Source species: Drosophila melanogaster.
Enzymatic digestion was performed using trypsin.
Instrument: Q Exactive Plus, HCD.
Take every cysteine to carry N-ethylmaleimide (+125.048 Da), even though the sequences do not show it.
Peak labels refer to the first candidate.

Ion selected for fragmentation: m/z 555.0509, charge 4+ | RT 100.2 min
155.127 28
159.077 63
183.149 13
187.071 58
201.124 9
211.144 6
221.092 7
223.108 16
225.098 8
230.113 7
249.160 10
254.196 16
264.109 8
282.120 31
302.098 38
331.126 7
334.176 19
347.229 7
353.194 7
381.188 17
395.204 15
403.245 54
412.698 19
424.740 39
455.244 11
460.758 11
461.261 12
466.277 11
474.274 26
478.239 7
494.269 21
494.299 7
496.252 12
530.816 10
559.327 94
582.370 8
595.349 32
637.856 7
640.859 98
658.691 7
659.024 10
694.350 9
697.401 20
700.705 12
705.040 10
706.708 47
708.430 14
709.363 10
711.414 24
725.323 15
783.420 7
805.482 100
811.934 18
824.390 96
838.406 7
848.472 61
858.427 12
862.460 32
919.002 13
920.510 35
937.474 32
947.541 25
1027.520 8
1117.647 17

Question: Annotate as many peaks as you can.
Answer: y1 +K[+8.0142] (155.127) | y2 +V (254.196) | y5 +NTL (582.370) | y6 +E (711.414) | y7 +H (848.472) | y7²⁺ (424.740) | y8 +V (947.541) | y8²⁺ (474.274) | y9²⁺ +L (530.816) | y10 +G (1117.647) | y10²⁺ (559.327) | y11²⁺ +Y (640.859) | y12²⁺ +L (697.401) | y14²⁺ +GD (783.420) | y15²⁺ +G (811.934) | y16²⁺ +T (862.460) | y17²⁺ +I (919.002) | y18³⁺ +H (658.691) | y20³⁺ +GS (706.708) | b4 (381.188) | b5 +I (494.269) | b8 +TGG (709.363) | b9 +D (824.390) | b9²⁺ (412.698) | b10 +L (937.474) | a4 (353.194) | a5 (466.277) | int. TG (159.077) | int. YG (221.092) | int. SH (225.098) | int. GSH-H2O (264.109) | int. GSH (282.120) | int. TGGD (331.126) | int. LYG (334.176) | int. GSHI (395.204) | y18³⁺ isotope (659.024)

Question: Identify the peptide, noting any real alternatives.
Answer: VGSHITGGDLYGLVHENTLVK[+8.0142], probability 0.99

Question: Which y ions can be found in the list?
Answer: y1, y2, y5, y6, y7, y8, y9, y10, y11, y12, y14, y15, y16, y17, y18 and y20.